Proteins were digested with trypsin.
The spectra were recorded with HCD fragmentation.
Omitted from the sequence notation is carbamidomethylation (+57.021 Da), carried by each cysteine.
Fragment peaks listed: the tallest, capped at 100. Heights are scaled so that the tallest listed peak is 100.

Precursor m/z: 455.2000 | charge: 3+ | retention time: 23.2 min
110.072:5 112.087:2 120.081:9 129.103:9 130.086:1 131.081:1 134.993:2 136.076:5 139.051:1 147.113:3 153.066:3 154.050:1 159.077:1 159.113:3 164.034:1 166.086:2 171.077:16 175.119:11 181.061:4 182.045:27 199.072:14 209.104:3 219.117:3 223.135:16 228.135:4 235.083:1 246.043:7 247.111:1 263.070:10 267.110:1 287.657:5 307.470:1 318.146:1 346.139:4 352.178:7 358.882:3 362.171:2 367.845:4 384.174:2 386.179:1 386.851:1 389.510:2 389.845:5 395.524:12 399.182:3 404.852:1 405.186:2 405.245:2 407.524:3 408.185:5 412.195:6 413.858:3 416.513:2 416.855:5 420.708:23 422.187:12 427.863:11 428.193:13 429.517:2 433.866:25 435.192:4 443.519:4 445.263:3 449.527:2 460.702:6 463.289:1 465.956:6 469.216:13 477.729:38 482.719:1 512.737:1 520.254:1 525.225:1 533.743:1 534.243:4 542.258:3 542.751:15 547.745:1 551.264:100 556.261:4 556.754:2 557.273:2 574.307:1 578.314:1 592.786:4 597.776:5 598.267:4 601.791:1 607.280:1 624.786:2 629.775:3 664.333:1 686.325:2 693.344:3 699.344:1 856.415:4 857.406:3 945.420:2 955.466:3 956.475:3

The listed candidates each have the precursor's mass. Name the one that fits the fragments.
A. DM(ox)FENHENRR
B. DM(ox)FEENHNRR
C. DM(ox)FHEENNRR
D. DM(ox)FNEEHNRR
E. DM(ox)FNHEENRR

E, i.e. DM(ox)FNHEENRR. Matched b and y ion counts: 9 for A, 7 for B, 7 for C, 8 for D and 11 for E.

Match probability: 99%
Fragment matches: 110.072 imm. H; 112.087 imm. R-NH3; 120.081 imm. F; 175.119 y1; 199.072 b2-CH4SO; 223.135 y3++; 263.070 b2; 267.110 int. HE; 287.657 y4++; 346.139 b3-CH4SO; 352.178 y5++; 367.845 y8+++; 412.195 y6-NH3++; 416.855 y9+++; 420.708 y6++; 433.866 precursor-CH4SO+++; 445.263 y3; 449.527 precursor-NH3+++; 469.216 y7-NH3++; 477.729 y7++; 542.258 y8-H2O++; 542.751 y8-NH3++; 551.264 y8++; 574.307 y4; 592.786 y9-CH4SO++; 624.786 y9++; 686.325 y5-NH3